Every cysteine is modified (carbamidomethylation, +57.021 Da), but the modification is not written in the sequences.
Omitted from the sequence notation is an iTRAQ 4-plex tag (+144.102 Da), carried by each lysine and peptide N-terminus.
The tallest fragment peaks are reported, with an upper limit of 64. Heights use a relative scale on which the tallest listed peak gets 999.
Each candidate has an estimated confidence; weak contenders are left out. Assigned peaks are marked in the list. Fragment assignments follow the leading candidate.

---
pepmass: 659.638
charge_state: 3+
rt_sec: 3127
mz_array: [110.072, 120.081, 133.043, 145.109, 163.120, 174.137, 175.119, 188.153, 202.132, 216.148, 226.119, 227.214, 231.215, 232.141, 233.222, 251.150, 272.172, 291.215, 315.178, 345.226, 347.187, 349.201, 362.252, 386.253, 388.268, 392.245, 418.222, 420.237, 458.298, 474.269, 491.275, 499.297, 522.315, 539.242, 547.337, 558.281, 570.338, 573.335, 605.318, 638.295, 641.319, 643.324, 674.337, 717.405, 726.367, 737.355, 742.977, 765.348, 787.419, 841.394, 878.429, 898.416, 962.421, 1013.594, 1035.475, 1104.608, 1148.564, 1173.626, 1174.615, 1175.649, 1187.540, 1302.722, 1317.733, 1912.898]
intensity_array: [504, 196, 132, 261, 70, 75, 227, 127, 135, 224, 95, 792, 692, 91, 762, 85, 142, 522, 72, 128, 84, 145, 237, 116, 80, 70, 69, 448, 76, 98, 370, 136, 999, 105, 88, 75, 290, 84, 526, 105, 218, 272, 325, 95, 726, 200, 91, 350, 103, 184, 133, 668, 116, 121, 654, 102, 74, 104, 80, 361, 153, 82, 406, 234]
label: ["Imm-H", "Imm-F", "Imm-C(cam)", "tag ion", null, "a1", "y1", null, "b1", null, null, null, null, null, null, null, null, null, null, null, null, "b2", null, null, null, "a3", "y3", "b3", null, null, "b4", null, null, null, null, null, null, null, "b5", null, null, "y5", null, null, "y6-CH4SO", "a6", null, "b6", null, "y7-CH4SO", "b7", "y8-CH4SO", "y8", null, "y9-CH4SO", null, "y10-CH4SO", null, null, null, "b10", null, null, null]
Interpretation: GFAANCLHGDM[Oxidation]PQGWR
Match confidence: 0.99
Competing matches: none found
Backbone bonds with an ion: 12 of 15
Measured neutral mass: 1975.892 Da

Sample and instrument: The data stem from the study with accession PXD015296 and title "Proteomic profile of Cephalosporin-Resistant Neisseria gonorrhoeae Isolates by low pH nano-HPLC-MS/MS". organism=Neisseria gonorrhoeae. The study compares the whole-cell proteomes of three extended-spectrum cephalosporin-resistant Neisseria gonorrhoeae clinical isolates with the susceptible reference strain ATCC 49226 to explore resistance mechanisms. All four strains were labelled with iTRAQ 4plex, mixed, and fractionated by high-pH reversed-phase chromatography before low-pH nano-LC-MS/MS. Conditions of this sample: material: cells; medium: GC agar; time: 20 h growth; extract: whole-cell lysate, tryptic peptides; itraq channels: reference strain ATCC 49226 (114) and three cephalosporin-resistant clinical isolates (115, 116, 117). Enzymatic digestion was performed using trypsin. Measured on Q Exactive.